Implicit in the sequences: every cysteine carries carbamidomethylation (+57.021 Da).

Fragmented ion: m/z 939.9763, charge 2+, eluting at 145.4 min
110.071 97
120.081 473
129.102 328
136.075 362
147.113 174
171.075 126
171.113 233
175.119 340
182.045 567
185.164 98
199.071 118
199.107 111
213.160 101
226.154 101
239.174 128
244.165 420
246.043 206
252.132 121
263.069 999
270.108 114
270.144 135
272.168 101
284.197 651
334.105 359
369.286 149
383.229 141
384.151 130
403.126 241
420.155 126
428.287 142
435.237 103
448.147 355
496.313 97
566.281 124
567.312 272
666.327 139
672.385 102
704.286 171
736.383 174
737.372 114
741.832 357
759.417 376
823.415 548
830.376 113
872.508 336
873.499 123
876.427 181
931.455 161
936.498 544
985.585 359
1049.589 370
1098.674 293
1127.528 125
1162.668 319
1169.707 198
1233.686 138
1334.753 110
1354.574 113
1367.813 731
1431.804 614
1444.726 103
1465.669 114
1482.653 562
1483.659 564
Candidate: DM[Oxidation]ANPTALLLSAVMM[Oxidation]LR (fairly confident); or DM[Oxidation]ANPTALLLSAVM[Oxidation]MLR (doubtful)
Modifications: oxidation on M2 and oxidation on M15 | Theoretical neutral mass: 1877.9413 Da | Share of listed intensity explained: 51% | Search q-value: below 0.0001 | Organism: Mus musculus | Stretches of unproven order: D1-M2, T6-A7, A12-V13, M15-L16
Annotated peaks, taking the likeliest candidate: 175.119 y(1), 199.071 b(2)-CH4SO, 252.132 internal PTA-H2O, 263.069 b(2), 270.108 b(3)-CH4SO, 270.144 internal PTA, 334.105 b(3), 383.229 internal PTAL, 384.151 b(4)-CH4SO, 420.155 a(4), 435.237 y(3), 448.147 b(4), 496.313 internal PTALL, 566.281 y(4), 672.385 y(6)-CH4SO, 736.383 y(6), 759.417 y(7)-CH4SO, 823.415 y(7), 830.376 b(8), 931.455 precursor-NH3^2, 936.498 y(8), 985.585 y(9)-CH4SO, 1049.589 y(9), 1098.674 y(10)-CH4SO, 1162.668 y(10), 1169.707 y(11)-CH4SO, 1334.753 y(12), 1367.813 y(13)-CH4SO, 1431.804 y(13), 1444.726 b(14)

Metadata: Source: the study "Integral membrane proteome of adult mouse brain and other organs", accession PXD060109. Organism of origin: Mus musculus. Enzymatic digestion was performed using trypsin.